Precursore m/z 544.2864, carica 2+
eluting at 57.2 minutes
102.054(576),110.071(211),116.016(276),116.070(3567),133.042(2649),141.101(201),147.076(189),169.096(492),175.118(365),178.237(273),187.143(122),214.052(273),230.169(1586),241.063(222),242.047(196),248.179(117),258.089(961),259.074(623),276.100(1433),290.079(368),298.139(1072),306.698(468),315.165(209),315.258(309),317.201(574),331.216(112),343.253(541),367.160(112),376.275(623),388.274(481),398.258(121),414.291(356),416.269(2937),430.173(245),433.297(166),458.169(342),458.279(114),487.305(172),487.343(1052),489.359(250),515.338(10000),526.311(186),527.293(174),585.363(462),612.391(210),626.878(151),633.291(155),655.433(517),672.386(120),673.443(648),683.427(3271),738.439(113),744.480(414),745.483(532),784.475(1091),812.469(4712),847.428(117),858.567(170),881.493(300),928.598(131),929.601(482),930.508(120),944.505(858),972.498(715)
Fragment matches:
m/z 116.070: y1 +P
m/z 276.100: y2 +C(cam)
m/z 317.201: b1 +(tmt)-S
m/z 416.269: b2 +V
m/z 515.338: b3 +V
m/z 612.391: b4 +P
m/z 683.427: b5 +A
m/z 812.469: b6 +E
m/z 972.498: b7 +C(cam)
m/z 258.089: y2-H2O
m/z 458.169: y4-H2O
m/z 398.258: b2-H2O
m/z 388.274: a2
m/z 487.343: a3
m/z 655.433: a5
m/z 784.475: a6
m/z 944.505: a7
m/z 141.101: int(PA-CO)
m/z 169.096: int(PA)
m/z 290.079: int(EC(cam))
m/z 298.139: int(PAE)
m/z 102.054: imm. E
m/z 133.042: imm. C(cam)
m/z 230.169: whole tag
Suggested sequence: (tmt)-SVVPAEC(cam)P
Est. probability: 0.99
Modifications: a TMT 6/10/11-plex tag on the N-terminus and carbamidomethylation on C7 | Molecular formula: C44[13C]4H79N10[15N]O15S | Calculated mass: 1086.5582 Da | Matched intensity: 79% | Cleavages seen: 7 of 7 | Neutral mass: 1086.558 Da | Order not fixed by the main ion series: none

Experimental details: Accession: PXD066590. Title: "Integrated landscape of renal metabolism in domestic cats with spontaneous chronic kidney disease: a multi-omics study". Biological source: Felis catus. Experimental condition: material: kidney cortex. Protease used: trypsin. Measurements were performed with Orbitrap Fusion Lumos as the instrument.